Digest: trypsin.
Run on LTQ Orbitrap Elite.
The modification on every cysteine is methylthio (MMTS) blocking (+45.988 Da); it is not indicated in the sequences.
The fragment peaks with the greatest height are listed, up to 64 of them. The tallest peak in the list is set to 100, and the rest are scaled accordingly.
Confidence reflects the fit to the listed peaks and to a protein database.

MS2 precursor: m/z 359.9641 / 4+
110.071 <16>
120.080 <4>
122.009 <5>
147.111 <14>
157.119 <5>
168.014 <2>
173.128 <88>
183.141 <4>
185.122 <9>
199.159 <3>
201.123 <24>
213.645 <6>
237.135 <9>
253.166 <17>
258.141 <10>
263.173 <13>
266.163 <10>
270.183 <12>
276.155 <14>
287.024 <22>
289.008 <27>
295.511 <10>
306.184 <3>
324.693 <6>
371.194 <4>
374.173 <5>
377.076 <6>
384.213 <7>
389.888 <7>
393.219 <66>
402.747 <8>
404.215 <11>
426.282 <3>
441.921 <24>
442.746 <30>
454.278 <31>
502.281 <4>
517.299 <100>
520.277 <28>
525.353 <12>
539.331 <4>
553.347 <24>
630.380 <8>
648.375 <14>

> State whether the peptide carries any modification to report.
No, nothing to report.

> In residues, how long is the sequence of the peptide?
It contains 12 residues.

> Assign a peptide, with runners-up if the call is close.
IRPSVVHKPFEK
Match confidence: 99%

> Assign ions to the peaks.
110.071 Imm-H
120.080 Imm-F
147.111 y1
237.135 internal-VH
253.166 b2-NH3
258.141 y2-H2O
266.163 internal-HK
276.155 y2
324.693 y5++
374.173 internal-PFE
384.213 y6-H2O++
389.888 y10+++
393.219 y6++
426.282 a4
441.921 y11+++
442.746 y7++
454.278 b4
520.277 y4
525.353 a5
553.347 b5
648.375 y5